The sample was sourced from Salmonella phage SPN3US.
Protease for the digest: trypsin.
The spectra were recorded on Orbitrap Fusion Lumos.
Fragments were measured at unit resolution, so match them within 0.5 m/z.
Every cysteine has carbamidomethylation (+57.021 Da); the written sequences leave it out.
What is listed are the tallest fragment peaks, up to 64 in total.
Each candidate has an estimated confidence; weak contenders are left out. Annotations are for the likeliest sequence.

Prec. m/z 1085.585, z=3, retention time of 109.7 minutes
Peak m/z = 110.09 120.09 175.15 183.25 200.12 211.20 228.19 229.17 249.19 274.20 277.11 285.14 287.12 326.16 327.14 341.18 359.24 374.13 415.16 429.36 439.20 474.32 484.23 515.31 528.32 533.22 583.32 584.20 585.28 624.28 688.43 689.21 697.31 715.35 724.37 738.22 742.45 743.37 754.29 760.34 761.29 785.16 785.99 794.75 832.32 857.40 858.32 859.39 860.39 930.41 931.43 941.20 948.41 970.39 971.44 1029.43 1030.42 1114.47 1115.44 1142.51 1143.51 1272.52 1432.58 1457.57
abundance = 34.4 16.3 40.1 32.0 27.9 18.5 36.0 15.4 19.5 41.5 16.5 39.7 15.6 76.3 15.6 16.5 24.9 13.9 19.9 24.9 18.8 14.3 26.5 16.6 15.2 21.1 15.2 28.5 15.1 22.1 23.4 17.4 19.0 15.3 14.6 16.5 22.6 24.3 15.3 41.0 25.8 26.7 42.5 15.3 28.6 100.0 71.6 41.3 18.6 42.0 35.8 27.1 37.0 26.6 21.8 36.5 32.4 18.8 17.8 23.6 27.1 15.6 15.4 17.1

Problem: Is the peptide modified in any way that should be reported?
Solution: No modification to report.

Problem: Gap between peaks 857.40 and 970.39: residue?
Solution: Between the peaks lies a gap of 112.99, matching leucine or isoleucine (L/I), for which the residue mass is 113.08.

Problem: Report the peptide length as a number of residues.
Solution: Residue count: 31.

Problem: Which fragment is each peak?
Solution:
175.15,y(1)
359.24,y(3)
515.31,y(5)
742.45,y(7)
857.40,y(8)
429.36,y(8)++
970.39,y(9)
1114.47,y(11)
785.16,y(15)++
200.12,b(2)
287.12,b(3)
688.43,b(13)++
738.22,b(14)++
941.20,b(18)++
1143.51,b(22)++
228.19,y(2)-H2O
724.37,y(7)-H2O
832.32,b(8)-H2O
341.18,y(3)-H2O or b(4)-NH3
583.32,b(11)++ or b(6)-NH3
110.09,imm H
120.09,imm F

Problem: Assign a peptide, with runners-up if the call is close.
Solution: AQSAQNLHNNSPIVLVHGLFGSLDNLGVLAR - high, 99%

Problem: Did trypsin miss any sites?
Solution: No, none.

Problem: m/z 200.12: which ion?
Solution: The ion at m/z 200.12 is b(2), corresponding to the first 2 residues (AQ), charge 1+.